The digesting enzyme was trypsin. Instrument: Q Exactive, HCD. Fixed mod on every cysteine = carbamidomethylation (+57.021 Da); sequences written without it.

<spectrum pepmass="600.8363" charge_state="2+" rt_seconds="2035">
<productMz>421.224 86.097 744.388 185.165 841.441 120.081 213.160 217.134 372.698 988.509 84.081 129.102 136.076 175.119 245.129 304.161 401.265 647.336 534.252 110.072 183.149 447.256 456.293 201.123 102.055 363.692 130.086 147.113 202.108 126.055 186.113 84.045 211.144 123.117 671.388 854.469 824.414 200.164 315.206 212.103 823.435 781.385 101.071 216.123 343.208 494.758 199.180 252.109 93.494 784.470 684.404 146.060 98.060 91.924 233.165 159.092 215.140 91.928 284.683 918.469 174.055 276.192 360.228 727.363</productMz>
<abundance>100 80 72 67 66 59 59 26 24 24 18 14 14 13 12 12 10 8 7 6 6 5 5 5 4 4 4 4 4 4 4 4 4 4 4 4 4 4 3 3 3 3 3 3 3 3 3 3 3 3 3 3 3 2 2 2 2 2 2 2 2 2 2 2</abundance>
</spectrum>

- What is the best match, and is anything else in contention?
  1) LVFPPLTEER | 99%

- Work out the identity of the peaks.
  * 84.045 = E-H2O immonium
* 86.097 = L/I immonium
* 102.055 = E immonium
* 120.081 = F immonium
* 175.119 = y1+
* 183.149 = internal-PL-CO
* 185.165 = a2+
* 211.144 = internal-PL
* 213.160 = b2+
* 215.140 = internal-LT
* 217.134 = internal-FP-CO
* 245.129 = internal-FP
* 304.161 = y2+
* 360.228 = b3+
* 363.692 = y6-H2O++
* 372.698 = y6++
* 421.224 = y7++
* 494.758 = y8++
* 534.252 = y4+
* 647.336 = y5+
* 727.363 = y6-NH3+
* 744.388 = y6+
* 823.435 = y7-H2O+
* 824.414 = y7-NH3+
* 841.441 = y7+
* 988.509 = y8+

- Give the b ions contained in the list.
  b2 and b3.

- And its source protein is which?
  Ribosome-recycling factor (frr, A3DE56, Acetivibrio thermocellus), residues 98 to 107.